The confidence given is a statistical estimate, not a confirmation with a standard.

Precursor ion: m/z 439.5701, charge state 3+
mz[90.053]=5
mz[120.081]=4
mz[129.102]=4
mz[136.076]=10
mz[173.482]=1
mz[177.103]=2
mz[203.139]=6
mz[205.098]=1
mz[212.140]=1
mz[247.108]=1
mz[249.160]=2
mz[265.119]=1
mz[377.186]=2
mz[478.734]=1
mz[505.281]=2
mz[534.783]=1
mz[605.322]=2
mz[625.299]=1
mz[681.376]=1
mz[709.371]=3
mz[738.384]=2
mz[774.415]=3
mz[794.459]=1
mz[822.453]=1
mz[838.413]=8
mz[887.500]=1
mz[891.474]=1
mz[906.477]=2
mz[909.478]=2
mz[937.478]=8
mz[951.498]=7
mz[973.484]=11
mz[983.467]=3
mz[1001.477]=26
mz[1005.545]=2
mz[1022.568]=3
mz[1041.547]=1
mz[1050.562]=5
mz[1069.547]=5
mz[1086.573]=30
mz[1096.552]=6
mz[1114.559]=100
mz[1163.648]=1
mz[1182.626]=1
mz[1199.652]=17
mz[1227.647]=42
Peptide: KTM[Oxidation]KGFEYILA [almost certain, 99%]
PTMs: oxidation on M3 | Elemental formula: C61H97N13O17S | Theoretical neutral mass: 1315.6846 Da | Mass error: +2.9 ppm | Intensity explained: 87% | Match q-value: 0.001 | Protein: PRELI domain-containing protein 1, mitochondrial (PRELID1, Q9Y255) | Protein positions: 157-167 | Neutral mass: 1315.688 Da
Fragment annotation: imm. F (120.081), imm. Y (136.076), internal GF-CO (177.103), y2 (203.139), internal GF (205.098), b2-H2O (212.140), b3 (377.186), b4 (505.281), b10-H2O++ (605.322), a6 (681.376), b6 (709.371), b7-CH4SO (774.415), b7 (838.413), b8-CH4SO (937.478), a8 (973.484), b8-H2O (983.467), b8 (1001.477), b9-CH4SO (1050.562), y9-H2O (1069.547), a9 (1086.573), b9-H2O (1096.552), b9 (1114.559), b10-CH4SO (1163.648), a10 (1199.652), b10 (1227.647)

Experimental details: The origin of the sample is Homo sapiens. Sample conditions: run type: fraction series; strain: SK-N-MC expressing HLA-A*02:01; material: cells; health: Ewing sarcoma; treatment: untreated; extract: HLA class I peptides (bb7.2 immunoprecipitation); fraction: 7. Note that the peptides were measured with no protease digestion. The instrument was Orbitrap Fusion.